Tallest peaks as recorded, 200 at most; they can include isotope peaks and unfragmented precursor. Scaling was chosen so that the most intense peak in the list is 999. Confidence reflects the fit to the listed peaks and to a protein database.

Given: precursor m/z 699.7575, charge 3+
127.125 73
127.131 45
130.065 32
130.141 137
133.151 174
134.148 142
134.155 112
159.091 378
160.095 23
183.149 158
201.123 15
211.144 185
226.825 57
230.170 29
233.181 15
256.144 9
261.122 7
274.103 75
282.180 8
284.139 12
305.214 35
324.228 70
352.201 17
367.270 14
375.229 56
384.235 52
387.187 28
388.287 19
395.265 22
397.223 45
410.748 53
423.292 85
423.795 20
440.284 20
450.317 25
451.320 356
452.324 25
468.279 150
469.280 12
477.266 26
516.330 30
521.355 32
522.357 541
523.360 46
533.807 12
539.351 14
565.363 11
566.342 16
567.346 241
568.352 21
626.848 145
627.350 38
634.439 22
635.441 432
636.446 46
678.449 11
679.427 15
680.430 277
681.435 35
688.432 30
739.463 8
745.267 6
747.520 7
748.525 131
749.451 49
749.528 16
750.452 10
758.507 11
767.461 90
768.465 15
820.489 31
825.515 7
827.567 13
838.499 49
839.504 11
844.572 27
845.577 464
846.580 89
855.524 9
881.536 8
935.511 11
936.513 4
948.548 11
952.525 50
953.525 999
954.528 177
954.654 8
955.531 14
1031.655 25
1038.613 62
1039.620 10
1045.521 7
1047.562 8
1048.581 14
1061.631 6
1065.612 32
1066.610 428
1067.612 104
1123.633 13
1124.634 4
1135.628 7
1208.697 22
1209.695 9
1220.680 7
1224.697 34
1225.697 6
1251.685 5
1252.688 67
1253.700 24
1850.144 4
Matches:
#1 (tmtpro)-YVLSADIWPLLAK(tmtpro): very high
Mods: a TMTpro tag on the N-terminus and a TMTpro tag on K13
Monoisotopic mass: 2096.2531 Da
Precursor mass error: -1.2 ppm
Share of listed intensity explained: 87%
Bond coverage: 12 of 12
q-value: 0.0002
Peak annotations:
127.13: reporter
127.13: reporter
130.14: reporter
133.15: reporter
134.15: reporter
134.16: reporter
159.09: W immonium
160.10: W immonium 13C
183.15: internal PL-CO
201.12: internal LS
211.14: internal PL
256.14: internal WP-CO
274.10: internal SAD
284.14: internal WP
305.21: tag ion
324.23: internal PLL
387.19: internal LSAD
395.27: internal PLLA
397.22: internal IWP
423.29: y5²⁺
423.80: y5²⁺ 13C
440.28: a1
451.32: y1
452.32: y1 13C
468.28: b1
469.28: b1 13C
516.33: y6²⁺
522.36: y2
523.36: y2 13C
539.35: a2
567.35: b2
568.35: b2 13C
635.44: y3
636.45: y3 13C
680.43: b3
681.44: b3 13C
739.46: a4
748.53: y4
749.45: b4-H2O
749.53: y4 13C
750.45: b4-H2O 13C
767.46: b4
768.47: b4 13C
820.49: b5-H2O
838.50: b5
839.50: b5 13C
845.58: y5
846.58: y5 13C
935.51: b6-H2O
936.51: b6-H2O 13C
953.53: b6
954.53: b6 13C
955.53: b6 13C2
1031.66: y6
1038.61: a7
1039.62: a7 13C
1066.61: b7
1067.61: b7 13C
1224.70: a8
1225.70: a8 13C
1252.69: b8
1253.70: b8 13C
Probable second peptide in the scan: (tmtpro)-QVGVPYIIVFLNK(tmtpro), charge 3, m/z 700.10; its peaks: y2 565.36, y3 678.45, b4 688.43, y4 825.52, b6 948.55, b7 1061.63

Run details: Proteolysis was carried out with trypsin. Instrument: Orbitrap Fusion Lumos.